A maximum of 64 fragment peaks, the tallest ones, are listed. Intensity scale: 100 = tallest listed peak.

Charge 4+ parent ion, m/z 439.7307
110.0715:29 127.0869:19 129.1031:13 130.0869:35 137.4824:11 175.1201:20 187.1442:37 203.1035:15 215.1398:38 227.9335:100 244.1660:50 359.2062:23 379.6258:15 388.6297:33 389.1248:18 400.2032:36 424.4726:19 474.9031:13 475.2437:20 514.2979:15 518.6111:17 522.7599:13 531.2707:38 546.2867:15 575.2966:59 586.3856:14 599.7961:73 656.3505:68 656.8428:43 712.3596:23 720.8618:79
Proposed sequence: TTLEIHNTEEREKR, 99%
PTMs: none
Theoretical neutral mass: 1754.8911 Da
Precursor error: +1.5 ppm
Matched intensity: 51%
Backbone bonds with an ion: 7 of 13
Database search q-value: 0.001
Residues the ladder does not order: N7-E9, E10-K13
Matched peaks:
Imm-H: 110.0715
y1: 175.1201
TL-CO internal: 187.1442
b2: 203.1035
TL internal: 215.1398
y5 2+: 359.2062
y9 3+: 400.2032
y12 3+: 518.6111
y8-NH3 2+: 522.7599
y8 2+: 531.2707
y9 2+: 599.7961
y10 2+: 656.3505
y11-NH3 2+: 712.3596
y11 2+: 720.8618

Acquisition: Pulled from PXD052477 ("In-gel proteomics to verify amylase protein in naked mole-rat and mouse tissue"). Species in the dataset: Mus musculus and Heterocephalus glaber. The proteins underwent trypsin digestion. These are HCD spectra acquired on Orbitrap Exploris 480.